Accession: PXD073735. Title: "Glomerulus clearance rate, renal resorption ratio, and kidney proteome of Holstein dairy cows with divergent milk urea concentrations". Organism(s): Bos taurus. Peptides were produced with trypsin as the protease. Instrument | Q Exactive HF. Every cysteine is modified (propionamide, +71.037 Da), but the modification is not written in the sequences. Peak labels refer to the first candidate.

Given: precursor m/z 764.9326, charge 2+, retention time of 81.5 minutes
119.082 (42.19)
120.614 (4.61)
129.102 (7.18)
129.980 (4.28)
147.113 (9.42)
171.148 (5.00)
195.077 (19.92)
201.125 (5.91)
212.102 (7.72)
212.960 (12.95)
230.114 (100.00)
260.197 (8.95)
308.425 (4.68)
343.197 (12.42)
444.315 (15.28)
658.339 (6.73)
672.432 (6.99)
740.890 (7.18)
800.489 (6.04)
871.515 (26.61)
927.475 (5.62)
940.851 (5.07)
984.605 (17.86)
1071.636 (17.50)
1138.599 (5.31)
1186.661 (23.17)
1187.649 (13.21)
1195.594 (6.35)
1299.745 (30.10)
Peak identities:
147.113,y1 +K
260.197,y2 +L
444.315,y4 +AL
672.432,y6 +EV
800.489,y7 +Q
871.515,y8 +A
984.605,y9 +L
1071.636,y10 +S
1186.661,y11 +D
1299.745,y12 +L
230.114,b2 +TQ
343.197,b3 +L
658.339,b6 +DSL
129.102,y1-H2O
212.102,b2-H2O
201.125,SL internal
Putative peptide: TQLDSLAQEVALLK, very strong, 99%
Mods: none
Formula: C67H117N17O23
Calculated mass: 1527.8508 Da
Share of listed intensity explained: 69%
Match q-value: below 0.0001
Protein match: Tetranectin (CLEC3B, Q2KIS7)
Neutral mass: 1527.851 Da